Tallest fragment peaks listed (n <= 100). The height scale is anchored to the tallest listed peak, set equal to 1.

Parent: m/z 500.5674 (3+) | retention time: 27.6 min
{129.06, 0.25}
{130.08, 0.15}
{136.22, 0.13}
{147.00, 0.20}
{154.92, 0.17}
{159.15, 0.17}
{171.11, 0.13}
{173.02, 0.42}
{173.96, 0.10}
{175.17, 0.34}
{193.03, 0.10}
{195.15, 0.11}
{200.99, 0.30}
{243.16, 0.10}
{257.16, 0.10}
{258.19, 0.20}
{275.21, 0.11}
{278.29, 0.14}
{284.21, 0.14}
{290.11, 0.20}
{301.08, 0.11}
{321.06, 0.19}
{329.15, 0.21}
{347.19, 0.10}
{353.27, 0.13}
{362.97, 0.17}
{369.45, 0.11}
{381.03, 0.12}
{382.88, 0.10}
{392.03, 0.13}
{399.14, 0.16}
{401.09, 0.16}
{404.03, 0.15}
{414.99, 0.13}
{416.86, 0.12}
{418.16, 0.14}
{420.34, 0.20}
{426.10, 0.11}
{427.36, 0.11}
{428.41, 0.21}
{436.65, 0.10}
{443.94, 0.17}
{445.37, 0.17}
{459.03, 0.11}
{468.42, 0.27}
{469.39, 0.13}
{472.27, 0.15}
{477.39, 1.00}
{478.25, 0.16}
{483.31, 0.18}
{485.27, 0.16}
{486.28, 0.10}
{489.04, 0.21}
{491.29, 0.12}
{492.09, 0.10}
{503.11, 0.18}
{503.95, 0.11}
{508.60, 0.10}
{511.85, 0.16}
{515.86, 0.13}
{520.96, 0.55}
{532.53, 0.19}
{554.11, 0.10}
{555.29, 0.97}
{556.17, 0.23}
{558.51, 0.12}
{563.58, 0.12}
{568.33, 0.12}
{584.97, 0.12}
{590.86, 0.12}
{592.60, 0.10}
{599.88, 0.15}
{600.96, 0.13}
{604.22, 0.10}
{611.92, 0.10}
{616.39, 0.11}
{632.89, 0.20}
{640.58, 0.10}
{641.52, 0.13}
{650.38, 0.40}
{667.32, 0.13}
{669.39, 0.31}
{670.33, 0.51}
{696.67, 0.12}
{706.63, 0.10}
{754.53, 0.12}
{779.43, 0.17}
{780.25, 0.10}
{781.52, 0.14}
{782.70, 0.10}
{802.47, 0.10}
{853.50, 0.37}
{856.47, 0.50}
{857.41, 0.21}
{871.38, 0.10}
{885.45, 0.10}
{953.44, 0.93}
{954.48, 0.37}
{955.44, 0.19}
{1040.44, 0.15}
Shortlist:
1. AETGTSPWDHKDR: confident, 99%
PTMs: none
Molecular formula: C63H94N20O23
Monoisotopic mass: 1498.6801 Da
Bonds covered: 10 of 12
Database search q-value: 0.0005
Observed mass: 1498.680 Da
Order not shown by the fragments: A1-E2, G4-T5
Explained peaks: [(477.39, "y7²⁺"), (555.29, "y4"), (953.44, "y7"), (520.96, "y8²⁺"), (670.33, "y5"), (856.47, "y6"), (173.02, "a2"), (650.38, "y11²⁺"), (954.48, "y7 isotope"), (175.17, "y1"), (200.99, "b2"), (556.17, "y4 isotope"), (857.41, "y6 isotope"), (290.11, "y2"), (159.15, "Imm-W"), (599.88, "y10²⁺"), (1040.44, "y8"), (418.16, "y3")]

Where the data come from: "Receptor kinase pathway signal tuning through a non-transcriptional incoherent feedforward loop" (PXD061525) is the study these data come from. Taxon: Arabidopsis thaliana. The sample: treatment: CLE45 peptide; material: roots; dose: 20 nM; time: 3 h treatment; extract: anti-GFP immunoprecipitate, gel lane 15-250 kDa. Digestion was done with trypsin. What were the spectra measured on? Orbitrap Fusion. The fragment scans are low resolution (about ±0.5 m/z).